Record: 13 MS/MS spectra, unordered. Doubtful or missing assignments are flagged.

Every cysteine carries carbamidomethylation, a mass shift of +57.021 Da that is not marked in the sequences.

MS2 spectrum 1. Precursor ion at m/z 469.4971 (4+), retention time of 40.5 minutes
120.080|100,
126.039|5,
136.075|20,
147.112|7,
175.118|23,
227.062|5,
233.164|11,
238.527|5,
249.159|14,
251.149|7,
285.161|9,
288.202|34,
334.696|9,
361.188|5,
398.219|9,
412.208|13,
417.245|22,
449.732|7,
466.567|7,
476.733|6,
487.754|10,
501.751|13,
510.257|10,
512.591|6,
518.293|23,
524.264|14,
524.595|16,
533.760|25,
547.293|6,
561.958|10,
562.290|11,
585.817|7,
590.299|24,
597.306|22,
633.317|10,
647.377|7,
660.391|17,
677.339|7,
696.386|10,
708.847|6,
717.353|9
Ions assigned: 175.118 -> y(1), 288.202 -> y(2), 417.245 -> y(3), 518.293 -> y(4), 476.733 -> y(8)++, 533.760 -> y(9)++, 590.299 -> y(10)++, 398.219 -> b(3), 597.306 -> b(5), 696.386 -> b(6), 233.164 -> a(2), 251.149 -> int. LH, 120.080 -> immonium F
Top hit: FLHQAVLNTPVDTEIR with a sodium ion in place of a proton (+21.982 Da); the site is not settled, fairly high, 90%

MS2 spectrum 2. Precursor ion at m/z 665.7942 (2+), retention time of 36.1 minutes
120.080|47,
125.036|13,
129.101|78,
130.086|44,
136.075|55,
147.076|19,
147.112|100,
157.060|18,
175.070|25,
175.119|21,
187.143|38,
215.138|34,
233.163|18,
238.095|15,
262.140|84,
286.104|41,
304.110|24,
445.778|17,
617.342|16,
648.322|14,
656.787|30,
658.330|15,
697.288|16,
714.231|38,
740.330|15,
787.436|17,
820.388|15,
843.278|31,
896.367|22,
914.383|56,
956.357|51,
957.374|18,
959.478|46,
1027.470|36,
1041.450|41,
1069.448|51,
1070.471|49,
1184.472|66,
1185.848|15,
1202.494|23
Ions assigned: 147.112 -> y(1), 262.140 -> y(2), 617.342 -> y(5), 914.383 -> y(7), 1027.470 -> y(8), 175.070 -> b(2), 304.110 -> b(3), 714.231 -> b(6), 843.278 -> b(7), 956.357 -> b(8), 1069.448 -> b(9), 1184.472 -> b(10), 129.101 -> y(1)-H2O, 130.086 -> y(1)-NH3, 896.367 -> y(7)-H2O, 157.060 -> b(2)-H2O, 286.104 -> b(3)-H2O, 147.076 -> a(2), 1041.450 -> a(9), 656.787 -> parent-H2O++
Top hit: SSEICDELLDK + a sodium ion in place of a proton (+21.982 Da) (site open), fairly high, 90%

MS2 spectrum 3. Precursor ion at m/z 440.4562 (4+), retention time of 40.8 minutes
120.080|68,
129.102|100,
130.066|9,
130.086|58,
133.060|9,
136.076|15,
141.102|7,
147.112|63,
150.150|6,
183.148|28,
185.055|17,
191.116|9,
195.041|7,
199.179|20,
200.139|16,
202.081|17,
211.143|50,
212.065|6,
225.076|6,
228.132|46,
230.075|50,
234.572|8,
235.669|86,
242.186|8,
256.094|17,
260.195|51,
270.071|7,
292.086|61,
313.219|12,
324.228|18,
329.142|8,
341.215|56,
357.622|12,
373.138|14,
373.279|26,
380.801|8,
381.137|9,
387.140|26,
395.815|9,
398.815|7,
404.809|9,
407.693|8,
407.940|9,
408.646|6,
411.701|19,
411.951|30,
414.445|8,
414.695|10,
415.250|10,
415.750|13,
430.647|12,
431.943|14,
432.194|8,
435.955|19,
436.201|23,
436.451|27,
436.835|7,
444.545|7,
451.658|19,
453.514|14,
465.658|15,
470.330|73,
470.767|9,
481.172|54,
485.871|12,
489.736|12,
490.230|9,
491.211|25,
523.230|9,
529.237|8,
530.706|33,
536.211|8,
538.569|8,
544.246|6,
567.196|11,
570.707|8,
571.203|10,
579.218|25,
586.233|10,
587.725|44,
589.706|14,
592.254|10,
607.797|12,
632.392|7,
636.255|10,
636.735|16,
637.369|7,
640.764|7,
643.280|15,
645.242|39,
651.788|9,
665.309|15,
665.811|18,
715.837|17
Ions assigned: 147.112 -> y(1), 260.195 -> y(2), 373.279 -> y(3), 470.330 -> y(4), 235.669 -> y(4)++, 415.250 -> y(7)++, 607.797 -> y(10)++, 665.309 -> y(11)++, 715.837 -> y(12)++, 411.701 -> y(14)++++, 230.075 -> b(2), 329.142 -> b(3), 645.242 -> b(11)++, 129.102 -> y(1)-H2O, 130.086 -> y(1)-NH3, 242.186 -> y(2)-H2O, 489.736 -> y(8)-H2O++, 490.230 -> y(8)-NH3++, 212.065 -> b(2)-H2O, 202.081 -> a(2), 435.955 -> parent-H2O++++, 436.201 -> parent-NH3++++, 324.228 -> int. PLL, 120.080 -> immonium F, 411.951 -> y(14)++++ iso1, 436.451 -> parent-NH3++++ iso1, 665.811 -> y(11)++ iso1
Top hit: DNVTDAFEACKPLLK with a calcium ion in place of two protons (+37.947 Da) (unlocalised), fairly high, 90%

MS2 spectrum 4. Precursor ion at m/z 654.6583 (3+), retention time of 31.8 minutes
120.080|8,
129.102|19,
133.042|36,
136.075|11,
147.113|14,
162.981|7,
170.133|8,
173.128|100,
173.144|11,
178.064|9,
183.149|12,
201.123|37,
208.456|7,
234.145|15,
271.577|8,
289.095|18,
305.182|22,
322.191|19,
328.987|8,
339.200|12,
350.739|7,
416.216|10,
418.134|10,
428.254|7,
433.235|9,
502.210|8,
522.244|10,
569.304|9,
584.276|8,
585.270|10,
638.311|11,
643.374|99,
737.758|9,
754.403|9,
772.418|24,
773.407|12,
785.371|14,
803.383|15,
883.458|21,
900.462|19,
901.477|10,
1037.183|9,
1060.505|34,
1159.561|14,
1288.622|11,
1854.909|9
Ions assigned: 147.113 -> y(1), 234.145 -> y(2), 305.182 -> y(3), 433.235 -> y(4), 643.374 -> y(6), 322.191 -> y(6)++, 772.418 -> y(7), 900.462 -> y(8), 1060.505 -> y(9), 1159.561 -> y(10), 1288.622 -> y(11), 201.123 -> b(2), 803.383 -> b(8), 129.102 -> y(1)-H2O, 416.216 -> y(4)-NH3, 754.403 -> y(7)-H2O, 883.458 -> y(8)-NH3, 522.244 -> y(9)-NH3++, 785.371 -> b(8)-H2O, 173.128 -> a(2), 289.095 -> int. CQ, 339.200 -> int. PIQ, 133.042 -> immonium C(cam)
Top hit: SITN(deam)GTVEVCQEPIQASK, fairly high, 85% or none of these, very low, 15%

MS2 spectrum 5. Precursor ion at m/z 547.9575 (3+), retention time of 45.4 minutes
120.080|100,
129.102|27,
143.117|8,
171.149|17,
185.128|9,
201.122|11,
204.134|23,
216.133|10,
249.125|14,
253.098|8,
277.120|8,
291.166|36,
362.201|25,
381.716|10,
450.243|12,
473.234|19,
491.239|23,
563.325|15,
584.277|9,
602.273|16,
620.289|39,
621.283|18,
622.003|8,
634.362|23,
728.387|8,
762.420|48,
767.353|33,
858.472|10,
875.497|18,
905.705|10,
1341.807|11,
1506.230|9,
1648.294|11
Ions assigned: -
Top hit: unknown

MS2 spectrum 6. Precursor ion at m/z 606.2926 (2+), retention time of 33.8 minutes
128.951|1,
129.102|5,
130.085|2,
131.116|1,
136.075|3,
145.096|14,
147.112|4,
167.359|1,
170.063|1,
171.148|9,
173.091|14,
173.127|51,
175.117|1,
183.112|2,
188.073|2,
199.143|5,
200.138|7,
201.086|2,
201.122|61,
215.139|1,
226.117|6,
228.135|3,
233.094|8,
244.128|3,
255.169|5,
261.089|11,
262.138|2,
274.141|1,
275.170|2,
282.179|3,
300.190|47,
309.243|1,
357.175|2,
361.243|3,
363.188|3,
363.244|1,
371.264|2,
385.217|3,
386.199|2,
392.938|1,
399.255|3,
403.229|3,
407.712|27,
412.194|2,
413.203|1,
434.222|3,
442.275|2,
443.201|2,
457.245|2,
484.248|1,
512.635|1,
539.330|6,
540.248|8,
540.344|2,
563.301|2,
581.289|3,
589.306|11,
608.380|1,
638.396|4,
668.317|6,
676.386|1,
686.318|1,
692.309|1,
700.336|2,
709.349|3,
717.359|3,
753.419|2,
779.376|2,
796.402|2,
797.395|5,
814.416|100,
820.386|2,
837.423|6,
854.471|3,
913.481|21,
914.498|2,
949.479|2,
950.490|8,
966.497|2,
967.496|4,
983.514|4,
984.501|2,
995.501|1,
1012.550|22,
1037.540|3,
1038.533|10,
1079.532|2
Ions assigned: 147.112 -> y(1), 262.138 -> y(2), 363.188 -> y(3), 434.222 -> y(4), 581.289 -> y(5), 709.349 -> y(6), 950.490 -> y(8), 1079.532 -> y(9), 261.089 -> b(2), 129.102 -> y(1)-H2O, 130.085 -> y(1)-NH3, 244.128 -> y(2)-H2O, 820.386 -> y(7)-NH3, 233.094 -> a(2)
Top hit: MELQQFATDK selected as M+1, fairly high, 90%

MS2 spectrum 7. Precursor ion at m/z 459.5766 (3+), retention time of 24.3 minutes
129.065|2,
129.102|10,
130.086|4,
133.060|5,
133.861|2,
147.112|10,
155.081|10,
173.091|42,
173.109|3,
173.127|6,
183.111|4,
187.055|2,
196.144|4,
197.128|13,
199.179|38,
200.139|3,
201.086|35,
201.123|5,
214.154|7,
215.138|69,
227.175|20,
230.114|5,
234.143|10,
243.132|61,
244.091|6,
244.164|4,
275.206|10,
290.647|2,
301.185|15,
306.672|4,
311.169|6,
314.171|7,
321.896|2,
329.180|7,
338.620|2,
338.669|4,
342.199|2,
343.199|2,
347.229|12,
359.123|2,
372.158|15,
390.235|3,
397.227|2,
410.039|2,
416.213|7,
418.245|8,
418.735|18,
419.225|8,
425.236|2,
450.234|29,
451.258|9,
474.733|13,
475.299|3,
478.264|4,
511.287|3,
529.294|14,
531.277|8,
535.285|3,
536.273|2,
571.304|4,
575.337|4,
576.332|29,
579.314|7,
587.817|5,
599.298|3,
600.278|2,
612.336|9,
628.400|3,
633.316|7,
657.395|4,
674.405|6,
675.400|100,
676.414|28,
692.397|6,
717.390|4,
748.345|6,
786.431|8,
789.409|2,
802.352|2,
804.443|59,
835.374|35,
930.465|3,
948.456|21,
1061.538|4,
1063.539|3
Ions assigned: 147.112 -> y(1), 275.206 -> y(2), 390.235 -> y(3), 633.316 -> y(5), 748.345 -> y(6), 835.374 -> y(7), 948.456 -> y(8), 474.733 -> y(8)++, 1061.538 -> y(9), 531.277 -> y(9)++, 587.817 -> y(10)++, 201.086 -> b(2), 314.171 -> b(3), 129.102 -> y(1)-H2O, 130.086 -> y(1)-NH3, 173.091 -> a(2)
Top hit: AELLLSDNEDKK selected as M+2, high, 99%

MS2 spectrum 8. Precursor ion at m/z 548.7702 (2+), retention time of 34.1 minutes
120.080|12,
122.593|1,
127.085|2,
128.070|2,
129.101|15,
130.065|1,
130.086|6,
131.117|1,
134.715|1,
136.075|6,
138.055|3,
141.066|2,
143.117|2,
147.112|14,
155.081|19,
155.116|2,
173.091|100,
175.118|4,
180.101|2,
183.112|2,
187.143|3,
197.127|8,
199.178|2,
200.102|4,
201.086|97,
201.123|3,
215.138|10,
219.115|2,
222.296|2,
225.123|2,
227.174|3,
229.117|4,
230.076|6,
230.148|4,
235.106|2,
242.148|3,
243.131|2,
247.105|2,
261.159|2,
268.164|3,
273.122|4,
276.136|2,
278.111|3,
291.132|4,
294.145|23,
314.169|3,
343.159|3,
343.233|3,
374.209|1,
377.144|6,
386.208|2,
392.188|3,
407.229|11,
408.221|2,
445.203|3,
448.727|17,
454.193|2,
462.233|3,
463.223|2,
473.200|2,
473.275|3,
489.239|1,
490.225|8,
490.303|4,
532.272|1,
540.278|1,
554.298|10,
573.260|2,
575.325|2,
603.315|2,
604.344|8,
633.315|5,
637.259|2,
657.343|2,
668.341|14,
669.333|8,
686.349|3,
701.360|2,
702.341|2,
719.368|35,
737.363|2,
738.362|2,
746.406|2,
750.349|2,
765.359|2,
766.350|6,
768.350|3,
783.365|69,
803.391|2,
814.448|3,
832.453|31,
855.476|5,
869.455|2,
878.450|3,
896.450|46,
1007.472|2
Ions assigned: 147.112 -> y(1), 294.145 -> y(2), 407.229 -> y(3), 554.298 -> y(4), 668.341 -> y(5), 783.365 -> y(6), 392.188 -> y(6)++, 896.450 -> y(7), 448.727 -> y(7)++, 201.086 -> b(2), 314.169 -> b(3), 803.391 -> b(7), 129.101 -> y(1)-H2O, 130.086 -> y(1)-NH3, 230.148 -> y(2)-CH4SO, 276.136 -> y(2)-H2O, 343.233 -> y(3)-CH4SO, 490.303 -> y(4)-CH4SO, 604.344 -> y(5)-CH4SO, 719.368 -> y(6)-CH4SO, 832.453 -> y(7)-CH4SO, 1007.472 -> y(8)-H2O, 173.091 -> a(2), 201.123 -> int. LN(deam)-CO, 215.138 -> int. EL-CO, 225.123 -> int. EL-H2O, 229.117 -> int. LN(deam), 230.076 -> int. N(deam)N, 243.131 -> int. EL, 261.159 -> int. FL, 343.159 -> int. LN(deam)N, 377.144 -> int. N(deam)NF, 490.225 -> int. LN(deam)NF, 120.080 -> immonium F
Top hit: AELN(deam)NFLM(ox)K, fairly high, 85% or AELNN(deam)FLM(ox)K, very low, 10%
Positional isomers that this scan does not fully resolve.

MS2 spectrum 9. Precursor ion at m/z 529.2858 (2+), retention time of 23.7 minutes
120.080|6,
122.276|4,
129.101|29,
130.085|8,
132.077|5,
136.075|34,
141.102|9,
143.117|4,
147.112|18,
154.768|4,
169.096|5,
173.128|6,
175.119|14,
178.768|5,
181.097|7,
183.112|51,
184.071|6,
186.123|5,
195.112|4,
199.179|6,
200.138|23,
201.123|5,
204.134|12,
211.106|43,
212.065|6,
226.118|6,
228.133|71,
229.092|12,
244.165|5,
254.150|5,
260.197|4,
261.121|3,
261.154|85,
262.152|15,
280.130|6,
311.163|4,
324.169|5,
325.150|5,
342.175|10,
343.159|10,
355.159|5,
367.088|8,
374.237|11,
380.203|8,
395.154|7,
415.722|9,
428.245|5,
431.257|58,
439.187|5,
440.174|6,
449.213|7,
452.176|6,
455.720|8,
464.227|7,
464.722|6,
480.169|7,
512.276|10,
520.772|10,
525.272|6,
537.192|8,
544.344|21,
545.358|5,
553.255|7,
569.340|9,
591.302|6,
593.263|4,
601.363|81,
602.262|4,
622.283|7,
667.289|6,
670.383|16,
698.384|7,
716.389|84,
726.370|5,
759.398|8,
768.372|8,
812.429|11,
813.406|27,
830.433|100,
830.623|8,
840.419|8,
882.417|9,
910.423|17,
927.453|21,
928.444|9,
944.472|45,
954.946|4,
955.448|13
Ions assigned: 147.112 -> y(1), 204.134 -> y(2), 261.154 -> y(3), 374.237 -> y(4), 431.257 -> y(5), 544.344 -> y(6), 601.363 -> y(7), 716.389 -> y(8), 830.433 -> y(9), 415.722 -> y(9)++, 944.472 -> y(10), 228.133 -> b(2), 342.175 -> b(3), 129.101 -> y(1)-H2O, 130.085 -> y(1)-NH3, 186.123 -> y(2)-H2O, 813.406 -> y(9)-NH3, 927.453 -> y(10)-NH3, 464.227 -> y(10)-NH3++, 211.106 -> b(2)-NH3, 324.169 -> b(3)-H2O, 325.150 -> b(3)-NH3, 439.187 -> b(4)-H2O, 440.174 -> b(4)-NH3, 200.138 -> a(2), 520.772 -> parent-NH3++, 229.092 -> int. NN, 343.159 -> int. N(deam)GLG
Top hit: LNNN(deam)GLGIGGK, high, 99%

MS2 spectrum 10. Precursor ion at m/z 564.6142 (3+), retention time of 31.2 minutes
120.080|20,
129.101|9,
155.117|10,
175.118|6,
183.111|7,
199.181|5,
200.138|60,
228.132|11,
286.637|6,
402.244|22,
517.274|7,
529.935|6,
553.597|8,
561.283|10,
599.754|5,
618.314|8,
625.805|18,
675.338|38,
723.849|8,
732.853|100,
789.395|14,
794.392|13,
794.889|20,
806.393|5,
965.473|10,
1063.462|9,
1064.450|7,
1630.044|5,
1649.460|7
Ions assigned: 175.118 -> y(1), 402.244 -> y(3), 517.274 -> y(4), 618.314 -> y(5), 965.473 -> y(8), 561.283 -> y(9)++, 625.805 -> y(10)++, 675.338 -> y(11)++, 732.853 -> y(12)++, 789.395 -> y(13)++, 228.132 -> b(2), 723.849 -> y(12)-H2O++, 200.138 -> a(2)
Top hit: NLDVERPSYTN(deam)LNR, fairly high, 95%

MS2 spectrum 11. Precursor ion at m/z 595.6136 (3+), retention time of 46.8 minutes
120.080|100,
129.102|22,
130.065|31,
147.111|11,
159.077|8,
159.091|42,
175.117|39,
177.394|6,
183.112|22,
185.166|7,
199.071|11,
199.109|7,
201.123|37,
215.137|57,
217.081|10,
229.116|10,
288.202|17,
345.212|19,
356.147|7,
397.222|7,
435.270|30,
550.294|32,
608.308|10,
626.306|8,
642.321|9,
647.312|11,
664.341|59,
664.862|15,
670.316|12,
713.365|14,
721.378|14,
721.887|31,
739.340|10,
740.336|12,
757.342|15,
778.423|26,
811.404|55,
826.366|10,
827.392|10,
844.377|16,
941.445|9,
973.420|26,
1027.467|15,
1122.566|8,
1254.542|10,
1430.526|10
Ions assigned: 175.117 -> y(1), 288.202 -> y(2), 435.270 -> y(3), 550.294 -> y(4), 664.341 -> y(5), 811.404 -> y(6), 1027.467 -> y(8), 670.316 -> b(5), 757.342 -> b(6), 844.377 -> b(7), 973.420 -> b(8), 647.312 -> y(5)-NH3, 739.340 -> b(6)-H2O, 826.366 -> b(7)-H2O, 642.321 -> a(5), 199.071 -> int. SE-H2O, 217.081 -> int. SE, 120.080 -> immonium F, 159.091 -> immonium W, 740.336 -> b(6)-H2O iso1
Top hit: KPEEWSSEFNDFIR selected as M+1, high, 99%

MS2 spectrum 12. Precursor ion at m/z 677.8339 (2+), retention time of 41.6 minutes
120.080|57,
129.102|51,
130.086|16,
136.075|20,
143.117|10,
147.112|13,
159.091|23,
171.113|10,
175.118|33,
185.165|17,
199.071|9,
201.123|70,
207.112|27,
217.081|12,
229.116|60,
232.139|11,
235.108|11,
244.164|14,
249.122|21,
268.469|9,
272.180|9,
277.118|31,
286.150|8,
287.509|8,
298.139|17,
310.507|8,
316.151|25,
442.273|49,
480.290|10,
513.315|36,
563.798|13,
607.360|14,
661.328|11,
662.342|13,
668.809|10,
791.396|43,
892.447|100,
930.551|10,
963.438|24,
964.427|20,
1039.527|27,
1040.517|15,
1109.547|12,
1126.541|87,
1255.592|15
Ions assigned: 175.118 -> y(1), 232.139 -> y(2), 442.273 -> y(4), 513.315 -> y(5), 791.396 -> y(7), 892.447 -> y(8), 1039.527 -> y(9), 1126.541 -> y(10), 1255.592 -> y(11), 229.116 -> b(2), 316.151 -> b(3), 1109.547 -> y(10)-NH3, 298.139 -> b(3)-H2O, 201.123 -> a(2), 143.117 -> int. LG-CO, 171.113 -> int. LG, 199.071 -> int. ES-H2O, 207.112 -> int. SF-CO, 217.081 -> int. ES, 235.108 -> int. SF, 249.122 -> int. FT, 120.080 -> immonium F, 136.075 -> immonium Y
Top hit: VESFTDYAPLGR, high, 99%

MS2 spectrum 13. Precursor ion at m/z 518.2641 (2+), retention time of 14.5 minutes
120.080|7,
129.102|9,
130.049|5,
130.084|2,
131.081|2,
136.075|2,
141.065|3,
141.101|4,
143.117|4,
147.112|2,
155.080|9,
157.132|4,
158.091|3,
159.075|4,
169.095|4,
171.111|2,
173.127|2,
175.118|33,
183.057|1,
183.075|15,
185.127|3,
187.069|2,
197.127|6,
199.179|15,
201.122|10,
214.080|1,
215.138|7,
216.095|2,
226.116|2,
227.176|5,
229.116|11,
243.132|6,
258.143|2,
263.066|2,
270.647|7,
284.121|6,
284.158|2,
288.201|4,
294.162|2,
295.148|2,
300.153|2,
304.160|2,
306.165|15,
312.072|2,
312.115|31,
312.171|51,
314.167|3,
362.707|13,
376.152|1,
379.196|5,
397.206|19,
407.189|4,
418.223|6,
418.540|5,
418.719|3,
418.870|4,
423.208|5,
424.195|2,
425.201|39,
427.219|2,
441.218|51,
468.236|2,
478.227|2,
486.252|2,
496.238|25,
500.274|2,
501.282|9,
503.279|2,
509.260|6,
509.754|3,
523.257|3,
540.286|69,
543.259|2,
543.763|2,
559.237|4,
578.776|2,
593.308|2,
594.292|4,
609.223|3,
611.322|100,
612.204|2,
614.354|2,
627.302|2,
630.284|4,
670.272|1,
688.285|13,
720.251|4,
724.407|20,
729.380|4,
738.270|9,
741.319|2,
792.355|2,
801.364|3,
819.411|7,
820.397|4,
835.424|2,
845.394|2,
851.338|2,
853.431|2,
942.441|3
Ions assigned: 175.118 -> y(1), 441.218 -> y(3), 540.286 -> y(4), 270.647 -> y(4)++, 611.322 -> y(5), 306.165 -> y(5)++, 724.407 -> y(6), 362.707 -> y(6)++, 418.223 -> y(7)++, 312.115 -> b(3), 425.201 -> b(4), 496.238 -> b(5), 158.091 -> y(1)-NH3, 295.148 -> y(2)-NH3, 423.208 -> y(3)-H2O, 424.195 -> y(3)-NH3, 523.257 -> y(4)-NH3, 593.308 -> y(5)-H2O, 594.292 -> y(5)-NH3, 183.075 -> b(2)-H2O, 407.189 -> b(4)-H2O, 478.227 -> b(5)-H2O, 284.121 -> a(3), 397.206 -> a(4), 509.260 -> parent-H2O++, 143.117 -> int. AV-CO, 157.132 -> int. LA-CO, 171.111 -> int. AV, 185.127 -> int. LA, 201.122 -> int. VE-CO, 229.116 -> int. VE, 300.153 -> int. AVE
Top hit: EAE(-h2o)LAVEHR, fairly high, 85% or E(-h2o)AELAVEHR, very low, 5%
Positional isomers that this scan does not fully resolve.

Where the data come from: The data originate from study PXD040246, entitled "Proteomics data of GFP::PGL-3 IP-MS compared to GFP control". Derived from Caenorhabditis elegans. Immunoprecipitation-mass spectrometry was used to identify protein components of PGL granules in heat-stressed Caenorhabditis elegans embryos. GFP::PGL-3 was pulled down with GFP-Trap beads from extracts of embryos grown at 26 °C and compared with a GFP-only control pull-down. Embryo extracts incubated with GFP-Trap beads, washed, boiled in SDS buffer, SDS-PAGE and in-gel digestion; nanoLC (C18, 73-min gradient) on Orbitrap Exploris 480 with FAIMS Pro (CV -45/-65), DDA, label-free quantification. Conditions of this sample: material: embryos; treatment: heat stress (26 °C); extract: GFP-Trap immunoprecipitation. Protein digestion was performed with trypsin. The spectra come from Orbitrap Exploris 480, and fragmentation was by HCD.